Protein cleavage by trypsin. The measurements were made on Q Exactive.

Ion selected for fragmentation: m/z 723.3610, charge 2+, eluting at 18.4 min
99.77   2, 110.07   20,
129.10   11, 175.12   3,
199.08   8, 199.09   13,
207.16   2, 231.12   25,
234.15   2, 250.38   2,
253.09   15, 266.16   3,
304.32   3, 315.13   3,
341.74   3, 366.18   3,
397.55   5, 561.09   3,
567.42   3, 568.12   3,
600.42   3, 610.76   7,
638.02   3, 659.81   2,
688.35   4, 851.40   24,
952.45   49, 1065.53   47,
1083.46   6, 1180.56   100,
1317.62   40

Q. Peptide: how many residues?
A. 12 residues long.

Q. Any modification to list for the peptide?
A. No, there is none to report.

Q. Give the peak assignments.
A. 1180.56 y10 | 952.45 y8 | 1065.53 y9 | 1317.62 y11 | 851.40 y7 | 110.07 imm(H) | 253.09 int. HD | 688.35 y6 | 266.16 b2 | 315.13 int. ENA | 175.12 y1 | 366.18 int. HDI

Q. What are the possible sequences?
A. KHDITYENAQAR
Probability correct: 99%